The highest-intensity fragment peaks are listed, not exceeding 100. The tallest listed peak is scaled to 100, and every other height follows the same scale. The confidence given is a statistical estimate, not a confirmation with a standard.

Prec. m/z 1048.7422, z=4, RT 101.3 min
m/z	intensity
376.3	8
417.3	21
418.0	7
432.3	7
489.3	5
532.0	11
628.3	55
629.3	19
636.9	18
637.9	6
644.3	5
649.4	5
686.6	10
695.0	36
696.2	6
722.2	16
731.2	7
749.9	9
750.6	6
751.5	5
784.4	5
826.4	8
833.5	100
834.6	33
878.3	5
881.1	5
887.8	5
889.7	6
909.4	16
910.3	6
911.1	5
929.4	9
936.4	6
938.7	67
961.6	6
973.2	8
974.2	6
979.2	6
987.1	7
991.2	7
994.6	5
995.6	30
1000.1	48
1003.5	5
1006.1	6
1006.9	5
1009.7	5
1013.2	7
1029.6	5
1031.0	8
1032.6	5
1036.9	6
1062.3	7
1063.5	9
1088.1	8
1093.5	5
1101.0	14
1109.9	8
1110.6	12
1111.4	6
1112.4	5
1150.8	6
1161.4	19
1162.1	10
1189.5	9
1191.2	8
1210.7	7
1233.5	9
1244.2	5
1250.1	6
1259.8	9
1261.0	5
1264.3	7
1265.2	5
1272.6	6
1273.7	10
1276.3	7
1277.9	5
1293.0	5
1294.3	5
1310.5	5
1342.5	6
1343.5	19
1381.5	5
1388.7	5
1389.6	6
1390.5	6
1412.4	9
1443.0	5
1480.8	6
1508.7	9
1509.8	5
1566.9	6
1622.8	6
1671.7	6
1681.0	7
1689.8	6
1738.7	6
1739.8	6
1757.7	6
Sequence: [+229.1629]-AMPVPTT[+79.9663]PEFQS[+79.9663]PVTTDQPIS[+79.9663]PEPITQPSC[+57.0215]IK[+229.1629]
Assignment confidence: medium, 80%
Competing matches: [+229.1629]-AMPVPT[+79.9663]TPEFQS[+79.9663]PVTTDQPIS[+79.9663]PEPITQPSC[+57.0215]IK[+229.1629] (very low, 10%)
The site of the modification is ambiguous.
Protein: Mediator of DNA damage checkpoint protein 1 (MDC1, Q14676)
Peak identities (first sequence): y1 at 376.3, y2 at 489.3, y3 at 649.4, y5 at 833.5, y5 2+ at 417.3, y6 at 961.6, y7 2+ at 532.0, y9 at 1272.6, y9 2+ at 636.9, y11 2+ at 749.9, y14 2+ at 938.7, b2 at 432.3, b4 at 628.3, b6 at 826.4, b9 at 1233.5, b11 at 1508.7, y13-H3PO4 at 1681.0, y19-H3PO4 2+ at 1162.1, b7-H3PO4 at 909.4, b4 M+1 at 629.3, y5 M+1 at 834.6, b7-H3PO4 M+1 at 910.3, b11 M+1 at 1509.8

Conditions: The analysed material came from Homo sapiens. The sample: strain: HEK293T; material: cells; extract: phosphopeptide enrichment (Fe-NTA); fraction: 5. The digestion used trypsin. Spectra from Orbitrap Fusion Lumos, fragmentation method CID. Fragment tolerance: 0.5 m/z.